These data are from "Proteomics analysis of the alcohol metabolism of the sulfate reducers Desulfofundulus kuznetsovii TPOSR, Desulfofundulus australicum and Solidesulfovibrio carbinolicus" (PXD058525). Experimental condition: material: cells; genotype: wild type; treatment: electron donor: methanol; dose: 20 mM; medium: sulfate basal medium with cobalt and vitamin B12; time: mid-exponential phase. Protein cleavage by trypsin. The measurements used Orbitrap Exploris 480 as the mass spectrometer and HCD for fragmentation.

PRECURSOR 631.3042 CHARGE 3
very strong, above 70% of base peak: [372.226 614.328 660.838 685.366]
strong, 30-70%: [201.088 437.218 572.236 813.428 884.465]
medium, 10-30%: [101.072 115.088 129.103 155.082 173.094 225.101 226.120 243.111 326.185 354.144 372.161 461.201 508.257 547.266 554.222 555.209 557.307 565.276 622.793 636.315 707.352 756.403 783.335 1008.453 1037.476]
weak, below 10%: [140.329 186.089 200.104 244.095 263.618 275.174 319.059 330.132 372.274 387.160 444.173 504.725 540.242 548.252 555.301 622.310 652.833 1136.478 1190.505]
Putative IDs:
#1 AEEGGQPGGPQAGAAGGQPGAK: 0.99
PTMs: none
Precursor error: +4.6 ppm
Intensity explained: 76%
Backbone bonds with an ion: 13 of 21
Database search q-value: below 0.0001
Neutral mass: 1890.891 Da
Residues whose order the peaks leave open: A1-E2, P7-G9, P10-Q11, G17-Q18, G20-K22
Annotated peaks:
  101.072 imm. Q
  129.103 y1-H2O
  155.082 PG internal
  173.094 a2
  186.089 GQ internal
  200.104 QA internal
  201.088 b2
  226.120 QP internal
  243.111 GGQ internal
  244.095 EGG internal
  275.174 y3
  330.132 b3
  372.226 y4
  437.218 PGGPQ internal
  444.173 b5
  508.257 PGGPQA internal
  554.222 b6-H2O
  555.209 b6-NH3
  557.307 y6
  572.236 b6
  614.328 y7
  660.838 y16^2
  685.366 y8
  756.403 y9
  783.335 b9
  813.428 y10
  884.465 y11
  1008.453 b11
  1190.505 b14-NH3